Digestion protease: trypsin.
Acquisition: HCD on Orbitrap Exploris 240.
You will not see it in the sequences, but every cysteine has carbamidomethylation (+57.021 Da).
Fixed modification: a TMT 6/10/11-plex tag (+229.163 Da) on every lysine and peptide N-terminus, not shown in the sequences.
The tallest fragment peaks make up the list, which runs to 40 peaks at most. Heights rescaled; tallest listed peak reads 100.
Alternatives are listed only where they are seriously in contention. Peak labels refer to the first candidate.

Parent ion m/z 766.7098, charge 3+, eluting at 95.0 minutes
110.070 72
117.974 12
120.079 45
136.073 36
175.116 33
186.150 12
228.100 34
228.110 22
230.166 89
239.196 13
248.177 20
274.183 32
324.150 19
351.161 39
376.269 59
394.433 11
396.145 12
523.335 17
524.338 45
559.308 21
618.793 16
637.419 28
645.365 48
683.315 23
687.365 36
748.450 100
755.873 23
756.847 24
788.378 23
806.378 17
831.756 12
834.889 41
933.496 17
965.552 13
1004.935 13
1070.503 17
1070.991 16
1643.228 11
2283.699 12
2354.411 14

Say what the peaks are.
- immonium F, 120.079
- immonium Y, 136.073
- y1, 175.116
- cleaved tag, 230.166
- y2, 274.183
- b7++, 618.793
- a3, 645.365
- b8++, 683.315
- y6, 687.365
- y12++, 755.873
- b9++, 756.847
- b4, 788.378
- b10++, 806.378
- b11++, 834.889
- y8, 933.496

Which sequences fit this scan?
AWWDRYEEFVGLNEVR
Confidence: 99%

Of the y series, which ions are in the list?
y1, y2, y6, y8 and y12.

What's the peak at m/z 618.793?
That peak, m/z 618.793, is b7++: the first 7 residues (AWWDRYE), charge 2+.